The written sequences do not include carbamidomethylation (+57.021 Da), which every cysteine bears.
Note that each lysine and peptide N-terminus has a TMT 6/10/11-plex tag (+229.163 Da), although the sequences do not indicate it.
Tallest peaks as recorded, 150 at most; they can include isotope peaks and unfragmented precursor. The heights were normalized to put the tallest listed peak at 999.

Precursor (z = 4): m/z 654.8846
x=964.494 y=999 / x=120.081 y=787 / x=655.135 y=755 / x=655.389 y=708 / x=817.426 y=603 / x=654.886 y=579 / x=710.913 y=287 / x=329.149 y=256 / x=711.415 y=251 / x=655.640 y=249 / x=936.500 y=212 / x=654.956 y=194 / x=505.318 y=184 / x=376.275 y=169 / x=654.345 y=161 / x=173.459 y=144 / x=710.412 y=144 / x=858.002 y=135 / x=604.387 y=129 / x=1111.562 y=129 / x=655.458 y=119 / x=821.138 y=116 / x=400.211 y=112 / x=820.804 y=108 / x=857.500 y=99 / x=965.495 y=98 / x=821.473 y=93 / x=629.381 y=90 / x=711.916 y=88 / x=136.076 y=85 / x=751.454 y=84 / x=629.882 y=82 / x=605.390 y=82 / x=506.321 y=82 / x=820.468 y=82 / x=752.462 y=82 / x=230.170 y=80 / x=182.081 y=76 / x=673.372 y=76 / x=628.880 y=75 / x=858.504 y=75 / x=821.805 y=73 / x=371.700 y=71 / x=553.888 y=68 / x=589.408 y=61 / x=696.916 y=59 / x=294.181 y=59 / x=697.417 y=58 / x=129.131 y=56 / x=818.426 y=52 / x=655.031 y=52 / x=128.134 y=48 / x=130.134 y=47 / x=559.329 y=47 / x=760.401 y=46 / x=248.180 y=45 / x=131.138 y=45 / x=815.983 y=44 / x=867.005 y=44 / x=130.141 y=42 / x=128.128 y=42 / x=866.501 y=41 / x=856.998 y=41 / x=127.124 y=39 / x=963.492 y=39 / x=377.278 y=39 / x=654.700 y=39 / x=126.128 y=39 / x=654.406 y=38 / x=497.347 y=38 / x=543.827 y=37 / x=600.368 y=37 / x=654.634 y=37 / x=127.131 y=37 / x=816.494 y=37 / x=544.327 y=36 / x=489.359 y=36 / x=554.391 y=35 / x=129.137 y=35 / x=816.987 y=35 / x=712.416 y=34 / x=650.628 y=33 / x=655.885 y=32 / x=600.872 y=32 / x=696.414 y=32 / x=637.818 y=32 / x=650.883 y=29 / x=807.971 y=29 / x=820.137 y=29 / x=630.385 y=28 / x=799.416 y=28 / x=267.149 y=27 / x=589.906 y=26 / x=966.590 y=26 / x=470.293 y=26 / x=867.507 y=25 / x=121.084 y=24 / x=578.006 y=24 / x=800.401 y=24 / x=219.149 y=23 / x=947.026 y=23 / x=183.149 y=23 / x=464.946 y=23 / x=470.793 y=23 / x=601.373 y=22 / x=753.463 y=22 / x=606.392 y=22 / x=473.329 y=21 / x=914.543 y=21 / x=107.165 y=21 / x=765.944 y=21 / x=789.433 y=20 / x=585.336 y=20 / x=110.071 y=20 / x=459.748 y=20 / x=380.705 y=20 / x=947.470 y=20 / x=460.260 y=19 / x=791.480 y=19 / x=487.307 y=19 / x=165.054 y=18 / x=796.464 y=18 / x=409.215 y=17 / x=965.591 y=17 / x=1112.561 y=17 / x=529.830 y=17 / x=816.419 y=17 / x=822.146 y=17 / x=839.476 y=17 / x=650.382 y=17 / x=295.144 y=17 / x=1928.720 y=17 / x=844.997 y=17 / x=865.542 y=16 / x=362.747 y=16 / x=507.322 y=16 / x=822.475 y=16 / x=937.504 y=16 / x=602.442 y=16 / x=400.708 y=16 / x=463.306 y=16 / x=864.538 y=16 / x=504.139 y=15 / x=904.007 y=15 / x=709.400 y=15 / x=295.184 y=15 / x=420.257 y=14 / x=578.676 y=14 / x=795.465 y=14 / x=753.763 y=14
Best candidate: unassigned
Neutral mass: 2615.509 Da

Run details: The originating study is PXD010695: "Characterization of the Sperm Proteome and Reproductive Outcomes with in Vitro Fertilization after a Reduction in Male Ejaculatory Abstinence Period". The sample analysed here came from Homo sapiens. The sample: material: sperm from semen; clinical group: normal. The proteins underwent trypsin digestion. Instrument: Orbitrap Fusion; fragmentation: HCD.